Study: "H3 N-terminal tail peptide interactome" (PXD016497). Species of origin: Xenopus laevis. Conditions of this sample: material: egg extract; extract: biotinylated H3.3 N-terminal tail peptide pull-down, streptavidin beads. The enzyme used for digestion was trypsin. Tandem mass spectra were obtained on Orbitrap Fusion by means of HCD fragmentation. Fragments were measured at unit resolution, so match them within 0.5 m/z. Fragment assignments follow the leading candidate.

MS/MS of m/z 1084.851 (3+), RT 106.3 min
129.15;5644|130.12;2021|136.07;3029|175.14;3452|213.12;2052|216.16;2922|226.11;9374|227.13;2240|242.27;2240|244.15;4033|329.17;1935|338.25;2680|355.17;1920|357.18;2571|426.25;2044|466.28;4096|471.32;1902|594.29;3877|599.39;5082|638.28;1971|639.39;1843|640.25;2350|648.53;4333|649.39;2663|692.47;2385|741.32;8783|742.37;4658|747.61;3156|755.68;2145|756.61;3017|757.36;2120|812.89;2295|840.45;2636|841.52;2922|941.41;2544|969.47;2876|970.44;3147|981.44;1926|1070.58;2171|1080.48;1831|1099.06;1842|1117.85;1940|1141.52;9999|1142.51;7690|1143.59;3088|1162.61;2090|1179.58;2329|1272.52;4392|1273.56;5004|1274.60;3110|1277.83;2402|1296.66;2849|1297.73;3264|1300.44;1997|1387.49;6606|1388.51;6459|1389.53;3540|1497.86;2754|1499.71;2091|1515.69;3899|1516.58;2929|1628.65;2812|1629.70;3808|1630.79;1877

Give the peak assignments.
175.14 is y1+ +R, 338.25 is y2+ +Y, 466.28 is y3+ +Q, 594.29 is y4+ +Q, 741.32 is y5+ +F, 840.45 is y6+ +V, 969.47 is y7+ +E, 1141.52 is y9+ +GD, 1272.52 is y10+ +M, 1387.49 is y11+ +D, 1515.69 is y12+ +Q, 1628.65 is y13+ +L, 638.28 is b6+, 599.39 is b11++, 1296.66 is b12+ +V, 692.47 is b13++ +S, 756.61 is b14++ +Q, 812.89 is b15++ +I, 1179.58 is b11-H2O+, 136.07 is immonium Y, 742.37 is y5+ M+1, 1388.51 is y11+ M+1, 1516.58 is y12+ M+1

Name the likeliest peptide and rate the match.
SEPKPVGMNQEVSQILQDMGDEVFQQYR (0.99)

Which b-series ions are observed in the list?
b6, b11, b12, b13, b14 and b15.

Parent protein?
E3 ubiquitin-protein ligase HUWE1 (LOC108704466, A0A8J1LIZ5), residues 2011 to 2038.

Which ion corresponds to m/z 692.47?
m/z 692.47 is labelled b13++, which refers to the first 13 residues (SEPKPVGMNQEVS), charge 2+.

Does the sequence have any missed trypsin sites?
The peptide contains none.